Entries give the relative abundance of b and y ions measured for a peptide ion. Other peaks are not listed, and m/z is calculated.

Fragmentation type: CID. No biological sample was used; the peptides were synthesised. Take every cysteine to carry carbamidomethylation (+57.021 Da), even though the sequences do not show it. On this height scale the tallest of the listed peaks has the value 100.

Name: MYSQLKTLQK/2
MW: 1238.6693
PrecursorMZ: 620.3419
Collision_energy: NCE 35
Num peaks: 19
275.171 7 y2
295.111 18 b2
382.143 9 b3
388.255 8 y3
429.774 2 y7++
473.290 100 y8++
489.303 57 y4
510.202 6 b4
547.289 7 b9++
554.822 43 y9++
623.286 5 b5
730.482 37 y6
751.381 6 b6
852.428 8 b7
858.541 15 y7
945.573 80 y8
965.512 18 b8
1093.571 35 b9
1108.636 10 y9

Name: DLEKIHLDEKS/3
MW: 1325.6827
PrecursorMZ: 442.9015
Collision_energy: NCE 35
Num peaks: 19
229.118 18 b2
300.174 18 b5++
363.187 18 y3
364.682 9 y6++
368.703 23 b6++
421.224 36 y7++
425.245 36 b7++
478.214 14 y4
482.759 45 b8++
485.272 23 y8++
486.256 9 b4
547.280 32 b9++
549.793 100 y9++
591.298 18 y5
599.340 32 b5
606.335 23 y10++
611.327 41 b10++
728.357 9 y6
736.399 14 b6

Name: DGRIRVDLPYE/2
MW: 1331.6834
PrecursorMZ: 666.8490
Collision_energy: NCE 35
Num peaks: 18
299.675 1 b5++
311.124 4 y2
349.209 10 b6++
406.722 24 b7++
408.177 11 y3
463.264 5 b8++
521.261 30 y4
580.825 2 y9++
593.322 6 b10++
598.342 1 b5
609.336 100 y10++
636.288 3 y5
697.410 7 b6
812.437 20 b7
891.457 2 y7
925.521 3 b8
1004.541 2 y8
1022.574 1 b9

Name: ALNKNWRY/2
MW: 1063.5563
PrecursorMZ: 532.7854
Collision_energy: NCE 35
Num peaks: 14
182.081 3 y1
271.158 1 b5++
299.171 14 b3
338.182 3 y2
383.703 6 y5++
427.266 2 b4
440.725 24 y6++
442.248 12 b7++
524.262 100 y3
541.309 1 b5
638.305 46 y4
766.399 35 y5
880.442 5 y6
883.490 2 b7